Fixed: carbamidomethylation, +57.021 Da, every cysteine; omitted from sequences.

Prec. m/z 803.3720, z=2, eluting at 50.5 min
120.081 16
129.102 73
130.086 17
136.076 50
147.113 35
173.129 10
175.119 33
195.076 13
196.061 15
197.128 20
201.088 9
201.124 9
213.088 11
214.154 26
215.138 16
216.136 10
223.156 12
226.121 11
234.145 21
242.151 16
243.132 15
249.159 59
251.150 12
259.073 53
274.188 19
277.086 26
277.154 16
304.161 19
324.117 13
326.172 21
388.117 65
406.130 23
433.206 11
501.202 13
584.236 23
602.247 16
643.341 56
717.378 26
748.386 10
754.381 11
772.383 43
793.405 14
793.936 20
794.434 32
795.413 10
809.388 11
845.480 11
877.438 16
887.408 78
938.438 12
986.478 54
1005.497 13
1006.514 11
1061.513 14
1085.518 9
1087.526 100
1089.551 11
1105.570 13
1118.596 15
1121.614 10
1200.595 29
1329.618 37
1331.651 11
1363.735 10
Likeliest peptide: EM(+15.99)ELTVDEPIEER
Certainty: confident
Alternatives: none
Mods: oxidation on M2
Precursor mass error: +3.4 ppm
Intensity explained: 44%
Annotation:
175.119,y1+ +R
304.161,y2+ +E
433.206,y3+ +E
643.341,y5+ +PI
772.383,y6+ +E
887.408,y7+ +D
986.478,y8+ +V
1087.526,y9+ +T
277.086,b2+ +EM(+15.99)
406.130,b3+ +E
213.088,b2-CH4SO+
259.073,b2-H2O+
388.117,b3-H2O+
501.202,b4-H2O+
602.247,b5-H2O+
173.129,int(TV-CO)
197.128,int(LT-H2O)
201.124,int(TV)
215.138,int(LT)
243.132,int(EL)

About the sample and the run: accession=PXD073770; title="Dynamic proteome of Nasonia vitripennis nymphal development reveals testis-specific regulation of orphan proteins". Sample from Nasonia vitripennis. The enzyme used for digestion was trypsin. Mass spectrometer used: Q Exactive HF.